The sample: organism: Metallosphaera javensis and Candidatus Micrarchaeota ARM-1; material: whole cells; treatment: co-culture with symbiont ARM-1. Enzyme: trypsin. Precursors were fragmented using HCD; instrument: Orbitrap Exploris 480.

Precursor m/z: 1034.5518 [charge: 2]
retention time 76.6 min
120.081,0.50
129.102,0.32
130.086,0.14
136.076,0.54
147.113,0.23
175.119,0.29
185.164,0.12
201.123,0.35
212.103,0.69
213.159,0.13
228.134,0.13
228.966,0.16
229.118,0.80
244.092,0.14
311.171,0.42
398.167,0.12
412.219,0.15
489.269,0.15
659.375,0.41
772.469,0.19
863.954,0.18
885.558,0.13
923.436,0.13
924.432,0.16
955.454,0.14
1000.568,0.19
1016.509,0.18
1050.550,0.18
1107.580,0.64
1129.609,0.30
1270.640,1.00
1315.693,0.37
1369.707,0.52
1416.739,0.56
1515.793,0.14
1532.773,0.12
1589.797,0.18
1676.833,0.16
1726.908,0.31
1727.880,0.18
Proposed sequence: VEIPNVTWEDIIGLDQVK
Probability: 99%
Not ruled out: none in contention
Theoretical neutral mass: 2067.0888 Da; Precursor mass error: +0.1 ppm; Share of listed intensity explained: 45%; Bond coverage: 11 of 17; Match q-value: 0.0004; Measured neutral mass: 2067.089 Da; Order taken from the database: V1-E2, P4-N5, D10-I11, G13-L14, D15-V17
Ions assigned: {"y1": 147.113, "y4": 489.269, "y6": 659.375, "y7": 772.469, "y9": 1000.568, "y10": 1129.609, "y11": 1315.693, "y12": 1416.739, "y13": 1515.793, "y15": 1726.908, "y15^2": 863.954, "b2": 229.118, "y1-H2O": 129.102, "y1-NH3": 130.086, "a2": 201.123, "internal-PNV": 311.171, "internal-PNVT": 412.219}